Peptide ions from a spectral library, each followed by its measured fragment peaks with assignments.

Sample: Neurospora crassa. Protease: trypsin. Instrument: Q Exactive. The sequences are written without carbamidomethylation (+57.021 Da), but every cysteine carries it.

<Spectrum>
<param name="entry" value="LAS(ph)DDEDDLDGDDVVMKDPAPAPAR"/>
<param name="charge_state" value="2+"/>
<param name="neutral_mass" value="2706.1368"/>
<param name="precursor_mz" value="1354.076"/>
<mz>129.103 136.062 141.102 152.057 169.097 175.119 185.129 207.286 207.311 245.077 254.152 283.177 285.155 300.084 302.717 315.202 326.182 327.205 337.188 343.210 360.104 369.179 371.120 398.240 414.247 429.125 466.197 484.207 494.277 497.307 500.164 511.299 544.152 582.337 595.237 613.250 641.174 659.183 662.363 679.390 710.265 728.268 769.888 794.418 824.455 825.292 843.303 857.475 860.392 922.516 923.508 956.381 1053.570 1071.402 1122.608 1152.622 1251.684 1296.083 1305.096 1366.722 1538.767 1653.782 1766.854 1930.786</mz>
<intensity>21 18 18 13 32 78 16 17 19 14 16 18 31 23 13 22 43 21 14 81 19 21 14 54 13 14 16 28 24 21 14 151 15 20 13 32 14 38 22 1000 13 27 14 80 13 28 47 18 13 33 14 18 82 33 19 50 36 14 19 38 65 26 15 18</intensity>
<assignment>"" "" "int PA-CO" "" "int PA" "y1" "b2" "" "" "int DE" "b3-H3PO4" "" "" "" "" "" "y3-NH3" "" "int PAPA" "y3" "int DDE" "b4-H3PO4" "" "" "y4" "" "" "b5-H3PO4" "y5-NH3" "" "" "y5" "" "y6" "" "b6-H3PO4" "" "" "y7-NH3" "y7" "" "b7-H3PO4" "y15++" "y8" "" "" "b8-H3PO4" "" "" "y9" "" "b9-H3PO4" "" "" "" "y11" "y12" "" "precursor-H3PO4++" "y13" "y15" "y16" "" "b18-H3PO4"</assignment>
</Spectrum>
Reliability: very strong, 99%

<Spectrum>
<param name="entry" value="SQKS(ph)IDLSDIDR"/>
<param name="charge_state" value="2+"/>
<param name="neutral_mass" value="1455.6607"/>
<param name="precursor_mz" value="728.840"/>
<mz>101.072 102.056 105.066 110.072 112.051 112.088 115.087 120.081 129.067 129.103 130.051 130.087 136.062 136.076 141.102 143.082 147.113 148.061 152.057 155.082 157.097 158.092 167.082 169.098 171.113 173.072 174.055 175.119 181.061 185.092 191.082 198.123 199.072 200.104 201.087 212.102 216.098 226.118 232.141 240.134 241.082 244.167 259.093 260.198 271.140 272.172 302.693 369.179 403.231 413.216 516.229 572.304 605.291 632.354 641.359 647.867 674.407 679.862 718.373 833.399 946.485 954.522 955.523 1015.509</mz>
<intensity>309 241 166 122 167 109 145 260 101 1000 129 129 197 185 248 140 194 170 264 102 145 96 89 345 119 93 87 665 98 110 116 86 83 83 121 90 293 131 83 276 131 94 200 84 171 324 90 82 187 87 101 123 114 537 131 111 129 85 220 189 125 99 99 368</intensity>
<assignment>"imm(Q)" "" "" "" "" "imm(R-NH3)" "" "" "" "" "" "" "" "" "" "" "" "" "" "" "" "y1-NH3" "" "" "" "" "" "y1" "" "" "" "" "b2-NH3" "" "" "" "b2" "" "" "" "" "" "" "" "" "" "" "" "y3" "b4-H3PO4" "" "y10-H3PO4++" "y5" "" "" "" "" "" "y6" "y7" "y8" "" "" "y9-H3PO4"</assignment>
</Spectrum>
Reliability: very strong, 99%